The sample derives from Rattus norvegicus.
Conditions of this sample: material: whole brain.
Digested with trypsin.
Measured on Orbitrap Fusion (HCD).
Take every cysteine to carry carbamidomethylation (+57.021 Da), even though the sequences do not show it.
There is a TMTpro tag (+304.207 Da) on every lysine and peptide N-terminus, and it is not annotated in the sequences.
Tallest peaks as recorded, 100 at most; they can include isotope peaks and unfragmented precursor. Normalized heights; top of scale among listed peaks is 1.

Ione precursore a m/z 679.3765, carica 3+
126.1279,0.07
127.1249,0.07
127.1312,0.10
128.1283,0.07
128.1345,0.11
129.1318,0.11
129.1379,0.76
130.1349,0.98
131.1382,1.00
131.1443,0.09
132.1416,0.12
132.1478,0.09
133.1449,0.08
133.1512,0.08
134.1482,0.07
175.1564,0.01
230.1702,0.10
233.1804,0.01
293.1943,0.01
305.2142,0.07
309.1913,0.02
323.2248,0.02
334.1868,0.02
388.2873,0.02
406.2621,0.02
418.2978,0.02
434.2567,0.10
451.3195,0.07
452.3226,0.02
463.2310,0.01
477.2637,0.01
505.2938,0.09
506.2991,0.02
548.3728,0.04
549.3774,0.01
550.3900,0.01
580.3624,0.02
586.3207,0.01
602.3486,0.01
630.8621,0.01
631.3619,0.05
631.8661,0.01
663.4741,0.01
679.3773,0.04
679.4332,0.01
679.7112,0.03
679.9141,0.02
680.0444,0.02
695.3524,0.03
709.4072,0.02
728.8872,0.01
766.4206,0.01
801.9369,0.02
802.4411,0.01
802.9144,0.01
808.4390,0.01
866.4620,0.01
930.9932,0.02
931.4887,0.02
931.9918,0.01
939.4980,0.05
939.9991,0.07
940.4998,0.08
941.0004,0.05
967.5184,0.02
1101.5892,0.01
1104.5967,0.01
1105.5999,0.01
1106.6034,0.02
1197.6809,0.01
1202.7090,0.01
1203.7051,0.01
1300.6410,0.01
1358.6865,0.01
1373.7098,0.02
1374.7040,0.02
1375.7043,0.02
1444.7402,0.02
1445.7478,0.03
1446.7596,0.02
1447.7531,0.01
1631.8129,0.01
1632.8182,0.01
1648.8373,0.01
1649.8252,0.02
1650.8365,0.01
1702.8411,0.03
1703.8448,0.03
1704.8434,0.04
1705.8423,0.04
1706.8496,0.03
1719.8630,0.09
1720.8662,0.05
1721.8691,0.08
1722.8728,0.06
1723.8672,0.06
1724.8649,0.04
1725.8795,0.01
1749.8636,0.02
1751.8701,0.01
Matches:
1. EAPPRELTEEEK [secure, 99%]
Mods: only the fixed ones
Calculated mass: 2035.1083 Da
Precursor error: -0.3 ppm
Share of listed intensity explained: 73%
Backbone bonds with an ion: 7 of 11
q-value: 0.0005
Observed mass: 2035.108 Da
Fragment assignments: [(126.1279, "reporter ion"), (127.1249, "reporter ion"), (127.1312, "reporter ion"), (128.1283, "reporter ion"), (128.1345, "reporter ion"), (129.1318, "reporter ion"), (129.1379, "reporter ion"), (130.1349, "reporter ion"), (131.1382, "reporter ion"), (131.1443, "reporter ion"), (132.1416, "reporter ion"), (132.1478, "reporter ion"), (133.1449, "reporter ion"), (133.1512, "reporter ion"), (134.1482, "reporter ion"), (305.2142, "tag ion"), (406.2621, "a1"), (434.2567, "b1"), (451.3195, "y1"), (452.3226, "y1 M+1"), (505.2938, "b2"), (506.2991, "b2 M+1"), (580.3624, "y2"), (602.3486, "b3"), (679.3773, "prec+++"), (679.7112, "prec+++ M+1"), (680.0444, "prec+++ M+2"), (709.4072, "y3"), (728.8872, "b10++"), (766.4206, "y10++"), (801.9369, "y11++"), (802.4411, "y11++ M+1"), (939.4980, "y5"), (967.5184, "b6-NH3")]